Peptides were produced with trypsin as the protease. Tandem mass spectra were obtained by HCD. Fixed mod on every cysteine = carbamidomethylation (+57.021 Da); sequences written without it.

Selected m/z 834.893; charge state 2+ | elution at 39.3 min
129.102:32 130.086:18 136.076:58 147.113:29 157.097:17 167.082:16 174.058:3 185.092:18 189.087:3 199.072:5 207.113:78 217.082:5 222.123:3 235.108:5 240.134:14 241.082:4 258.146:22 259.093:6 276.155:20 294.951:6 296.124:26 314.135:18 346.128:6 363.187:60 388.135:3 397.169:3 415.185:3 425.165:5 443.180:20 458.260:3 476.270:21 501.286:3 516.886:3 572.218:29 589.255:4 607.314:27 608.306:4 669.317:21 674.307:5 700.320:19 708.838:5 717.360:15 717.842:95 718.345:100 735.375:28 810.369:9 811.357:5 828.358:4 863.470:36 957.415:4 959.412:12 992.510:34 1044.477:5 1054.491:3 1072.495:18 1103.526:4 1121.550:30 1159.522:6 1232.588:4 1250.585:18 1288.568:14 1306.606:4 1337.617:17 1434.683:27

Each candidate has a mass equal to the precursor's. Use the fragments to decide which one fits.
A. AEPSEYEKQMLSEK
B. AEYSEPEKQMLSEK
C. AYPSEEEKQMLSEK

C.

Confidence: 99%
Ions assigned: 147.113: y1; 276.155: y2; 363.187: y3; 476.270: y4; 607.314: y5; 735.375: y6; 863.470: y7; 992.510: y8; 1121.550: y9; 1250.585: y10; 1337.617: y11; 669.317: y11^2; 1434.683: y12; 717.842: y12^2; 235.108: b2; 1306.606: b11; 129.102: y1-H2O; 130.086: y1-NH3; 258.146: y2-H2O; 458.260: y4-H2O; 717.360: y6-H2O; 718.345: y6-NH3; 1232.588: y10-H2O; 708.838: y12-H2O^2; 1044.477: b9-H2O; 207.113: a2; 157.097: internal PS-CO; 167.082: internal PS-H2O; 185.092: internal PS; 189.087: internal SE-CO; 199.072: internal SE-H2O; 217.082: internal SE; 241.082: internal EE-H2O; 259.093: internal EE; 296.124: internal PSE-H2O; 314.135: internal PSE; 346.128: internal SEE; 388.135: internal EEE; 443.180: internal PSEE; 501.286: internal KQML; 572.218: internal PSEEE; 700.320: internal PSEEEK; 136.076: imm Y